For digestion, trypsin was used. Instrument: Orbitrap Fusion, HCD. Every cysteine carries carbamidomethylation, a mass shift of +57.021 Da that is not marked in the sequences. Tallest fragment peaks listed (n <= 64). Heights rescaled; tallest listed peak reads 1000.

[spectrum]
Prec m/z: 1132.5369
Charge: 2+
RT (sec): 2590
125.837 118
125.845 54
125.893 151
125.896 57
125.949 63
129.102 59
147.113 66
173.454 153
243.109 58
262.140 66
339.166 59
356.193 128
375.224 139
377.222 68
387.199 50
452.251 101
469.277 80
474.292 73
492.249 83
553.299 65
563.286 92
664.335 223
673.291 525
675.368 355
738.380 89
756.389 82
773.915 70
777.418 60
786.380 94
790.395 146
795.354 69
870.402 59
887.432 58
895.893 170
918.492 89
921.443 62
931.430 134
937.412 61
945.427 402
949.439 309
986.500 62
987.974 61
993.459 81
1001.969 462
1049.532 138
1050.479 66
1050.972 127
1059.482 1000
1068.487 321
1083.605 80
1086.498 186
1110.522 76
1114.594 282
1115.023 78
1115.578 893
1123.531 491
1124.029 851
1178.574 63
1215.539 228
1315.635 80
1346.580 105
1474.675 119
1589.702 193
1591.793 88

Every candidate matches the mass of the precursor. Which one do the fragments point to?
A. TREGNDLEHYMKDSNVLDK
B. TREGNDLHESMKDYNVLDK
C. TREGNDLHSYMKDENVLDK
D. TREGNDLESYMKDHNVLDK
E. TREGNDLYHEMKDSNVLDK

It is E, TREGNDLYHEMKDSNVLDK. Looking at matched b and y ions, we get 21 for A, 13 for B, 12 for C, 12 for D and 25 for E.

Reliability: very high, 99%
Fragment assignments: y1 +K 147.11 | y2 +D 262.14 | y3 +L 375.22 | y4 +V 474.29 | y6 +SN 675.37 | y7 +D 790.40 | y8 +K 918.49 | y9 +M 1049.53 | y10 +E 1178.57 | y11 +H 1315.64 | y13 +LY 1591.79 | b3 +TRE 387.20 | b6 +GND 673.29 | b7 +L 786.38 | b8 +Y 949.44 | b9 +H 1086.50 | b10 +E 1215.54 | b11 +M 1346.58 | b12 +K 1474.68 | b13 +D 1589.70 | b13 2+ 795.35 | b15 2+ +SN 895.89 | b16 2+ +V 945.43 | b17 2+ +L 1001.97 | b18 2+ +D 1059.48 | y1-H2O 129.10 | b8-H2O 931.43 | b9-H2O 1068.49 | b17-NH3 2+ 993.46 | b18-H2O 2+ 1050.48 | b18-NH3 2+ 1050.97 | a8 921.44 | precursor-H2O 2+ 1123.53 | precursor-NH3 2+ 1124.03